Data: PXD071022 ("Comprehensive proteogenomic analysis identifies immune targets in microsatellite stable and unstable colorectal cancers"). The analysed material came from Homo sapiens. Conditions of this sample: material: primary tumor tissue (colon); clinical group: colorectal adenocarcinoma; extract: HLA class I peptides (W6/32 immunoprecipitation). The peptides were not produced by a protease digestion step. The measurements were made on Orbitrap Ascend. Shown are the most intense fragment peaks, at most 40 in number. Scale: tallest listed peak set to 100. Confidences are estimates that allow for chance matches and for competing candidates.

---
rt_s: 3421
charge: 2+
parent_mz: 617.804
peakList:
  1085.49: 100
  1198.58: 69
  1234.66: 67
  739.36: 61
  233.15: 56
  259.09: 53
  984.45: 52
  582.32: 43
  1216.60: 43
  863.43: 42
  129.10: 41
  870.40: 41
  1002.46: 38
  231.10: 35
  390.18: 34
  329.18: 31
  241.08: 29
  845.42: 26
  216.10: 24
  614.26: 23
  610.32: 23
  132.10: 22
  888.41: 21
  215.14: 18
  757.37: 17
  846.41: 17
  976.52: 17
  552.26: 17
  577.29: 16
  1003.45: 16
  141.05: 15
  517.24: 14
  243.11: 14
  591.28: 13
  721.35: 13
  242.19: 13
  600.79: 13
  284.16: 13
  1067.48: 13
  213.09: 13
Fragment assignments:
* 132.10 = y1 +L
* 233.15 = y2 +T
* 863.43 = y7
* 976.52 = y8 +I
* 259.09 = b2 +EE
* 757.37 = b6
* 888.41 = b7 +M
* 1002.46 = b8 +N
* 552.26 = b9 2+ +T
* 215.14 = y2-H2O
* 329.18 = y3-H2O
* 845.42 = y7-H2O
* 846.41 = y7-NH3
* 241.08 = b2-H2O
* 610.32 = b5-H2O
* 739.36 = b6-H2O
* 870.40 = b7-H2O
* 984.45 = b8-H2O
* 1085.49 = b9-H2O
* 231.10 = a2
* 216.10 = NT internal
* 242.19 = IK internal
* 517.24 = KQEM internal
Assignment: EEIKQEMNTL
Conf.: high, 99%
Modifications: none | Monoisotopic mass: 1233.5911 Da | Bond coverage: 6 of 9 | Order not shown by the fragments: K4-E6